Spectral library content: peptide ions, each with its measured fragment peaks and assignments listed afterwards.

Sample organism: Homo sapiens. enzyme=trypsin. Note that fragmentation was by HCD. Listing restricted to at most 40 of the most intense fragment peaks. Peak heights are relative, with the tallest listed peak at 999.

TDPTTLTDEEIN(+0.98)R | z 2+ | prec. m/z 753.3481
120.081 92; 171.076 97; 171.113 224 [internal PT-CO]; 175.119 297 [y1]; 181.097 135 [internal PT-H2O]; 189.087 152 [a2]; 197.128 101 [internal TL-H2O]; 199.107 240 [internal PT]; 215.139 99 [internal TL]; 217.081 221 [b2];
259.092 88 [internal EE]; 264.133 100; 276.133 96; 277.117 110; 282.144 305 [internal PTT-H2O]; 298.139 130; 300.154 144 [internal PTT]; 316.150 89; 403.230 91 [y3]; 532.271 139 [y4];
537.259 140 [y9-H2O++]; 538.258 163; 627.300 125; 636.308 127 [y11-H2O++]; 645.314 491 [y11++]; 661.314 287 [y5]; 709.359 137; 735.342 152; 776.341 278 [y6]; 873.445 85;
877.387 999 [y7]; 969.479 91; 990.471 558 [y8]; 1011.508 219; 1075.508 254; 1077.490 85; 1091.518 729 [y9]; 1192.564 359 [y10]; 1202.543 141; 1289.616 247 [y11]
Confidence: 0.99

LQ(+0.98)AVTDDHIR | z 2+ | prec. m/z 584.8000
84.082 218; 86.097 999 [L/I immonium]; 102.056 120; 110.072 453 [H immonium]; 129.103 370; 130.087 196; 143.118 60; 147.113 437; 173.092 144 [internal Q(+0.98)A-CO]; 173.129 324 [internal VT-CO];
175.119 281 [y1]; 183.076 59; 201.087 368 [internal Q(+0.98)A]; 201.124 74 [internal VT]; 215.140 332 [a2]; 243.134 471 [b2]; 258.144 193; 276.156 198; 288.203 357 [y2]; 314.171 295 [b3];
329.184 57; 389.240 54; 419.237 64; 425.260 69 [y3]; 427.739 377; 433.219 49; 463.738 66 [y8++]; 519.258 63 [y9-H2O++]; 566.307 60; 575.316 362;
655.319 61 [y5]; 666.322 56; 717.413 289; 756.366 358 [y6]; 761.396 52; 779.401 56; 854.471 194; 855.448 235; 926.469 321 [y8]; 968.489 66
Confidence: 0.99

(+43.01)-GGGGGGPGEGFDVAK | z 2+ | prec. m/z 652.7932
120.081 315 [F immonium]; 129.102 332 [y1-H2O]; 130.086 206 [y1-NH3]; 136.076 154; 147.113 391 [y1]; 158.056 208 [b2]; 172.072 143 [internal GGG]; 173.092 114; 175.118 243; 184.071 146;
185.128 164; 201.123 173 [y2-NH3]; 215.077 496 [b3]; 215.138 127; 218.150 472 [y2]; 219.149 178; 229.092 175 [internal GGGG]; 244.091 136 [internal GEG]; 272.098 480 [b4]; 284.122 201 [internal PGE];
286.113 158; 317.217 171 [y3]; 325.126 145; 329.120 497 [b5]; 341.146 122 [internal GPGE]; 386.141 206 [b6]; 432.245 220 [y4]; 460.228 571 [y9++]; 585.228 121; 603.236 278 [internal PGEGFD];
609.324 156; 635.305 135; 636.335 721 [y6]; 765.374 206 [y7]; 822.397 422 [y8]; 901.450 157; 919.449 999 [y9]; 976.475 354 [y10]; 1033.495 274 [y11]; 1090.513 132 [y12]
Confidence: 0.99

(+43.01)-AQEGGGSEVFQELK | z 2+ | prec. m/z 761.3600
120.081 205 [F immonium]; 129.102 214 [y1-H2O]; 130.086 195 [y1-NH3]; 132.077 120; 136.076 108; 147.113 344 [y1]; 175.119 168; 183.076 212; 187.144 352; 200.103 619;
215.114 109 [a2]; 215.139 147; 226.082 112 [b2-NH3]; 240.098 104 [internal QE-H2O]; 241.081 170; 243.109 540 [b2]; 258.108 369 [internal QE]; 260.196 283 [y2]; 315.129 164 [internal QEG]; 329.145 216;
355.122 134 [b3-NH3]; 371.229 154 [y3-H2O]; 372.149 238 [b3]; 389.239 222 [y3]; 405.176 115 [internal FQE]; 429.172 140 [b4]; 481.162 123; 500.273 132 [y4-NH3]; 517.297 258 [y4]; 593.293 110;
664.365 649 [y5]; 695.335 256 [y13-H2O++]; 763.435 281 [y6]; 892.486 204; 979.506 248 [y8]; 1036.532 271 [y9]; 1093.551 396 [y10]; 1150.573 999 [y11]; 1261.605 172 [y12-H2O]; 1279.613 456 [y12]
Confidence: 0.99

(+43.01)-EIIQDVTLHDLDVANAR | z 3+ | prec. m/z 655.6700
120.081 274; 129.102 196; 145.060 252 [a1]; 157.097 149; 169.133 194; 173.055 999 [b1]; 175.119 214 [y1]; 197.128 194; 199.180 150; 214.118 140;
228.133 149; 286.139 669 [b2]; 326.170 154; 357.176 235 [internal IQD]; 363.129 251; 426.198 151; 431.236 138 [y4]; 476.213 192; 492.279 282; 505.753 311 [y9++];
530.304 404 [y5]; 545.306 239; 607.285 156; 645.329 201 [y6]; 658.389 264; 719.866 268 [y13++]; 758.414 266 [y7]; 774.893 155 [y14-H2O++]; 775.385 480 [y14-NH3++]; 783.896 231 [y14++];
787.432 508; 819.437 178; 835.430 398; 840.437 274 [y15++]; 873.441 478 [y8]; 886.499 185; 983.550 918; 1010.499 538 [y9]; 1123.581 165 [y10]; 1224.632 192 [y11]
Confidence: 0.99